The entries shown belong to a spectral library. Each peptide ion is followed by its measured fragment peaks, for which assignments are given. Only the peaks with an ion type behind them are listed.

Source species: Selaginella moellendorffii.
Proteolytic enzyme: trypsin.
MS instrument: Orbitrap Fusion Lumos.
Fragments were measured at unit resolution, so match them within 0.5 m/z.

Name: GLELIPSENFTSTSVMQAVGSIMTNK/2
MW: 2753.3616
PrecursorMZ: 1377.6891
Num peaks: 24
493.3 6 y4
526.5 7 b5
750.6 19 y7
849.6 13 y8
920.7 8 y9
1048.8 5 y10
1106.4 14 y21-H2O^2
1115.5 100 y21^2
1179.9 24 y11
1180.9 13 y11 13C
1279.0 6 y12
1292.8 5 y24^2
1366.0 11 y13
1367.0 7 y13 13C
1554.1 16 y15
1555.1 7 y15 13C
1576.1 7 b15
1577.0 6 b15 13C
1655.2 13 y16
1656.1 7 y16 13C
1706.9 7 b16
1802.2 6 y17
1916.3 7 y18
1917.2 9 y18 13C
Probability: 99%

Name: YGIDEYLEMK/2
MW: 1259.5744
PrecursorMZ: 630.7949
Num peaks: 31
221.2 5 b2
278.2 7 y2
389.3 7 y3-H2O
407.3 9 y3
449.3 13 b4
520.6 20 y4 or y8^2
560.4 5 b5-H2O
578.4 7 b5
579.5 2 b5 13C
622.2 16 precursor-H2O^2
683.6 27 y5
684.6 7 y5 13C
723.5 4 b6-H2O
741.6 6 b6
812.6 32 y6
813.6 10 y6 13C
826.5 2 a7
836.6 2 b7-H2O
854.6 8 b7
855.6 2 b7 13C
927.6 100 y7
928.6 36 y7 13C
965.6 4 b8-H2O
983.6 13 b8
984.6 4 b8 13C
1040.7 27 y8
1041.7 12 y8 13C
1097.7 24 y9
1098.8 12 y9 13C
1114.7 6 b9
1115.7 3 b9 13C
Probability: 99%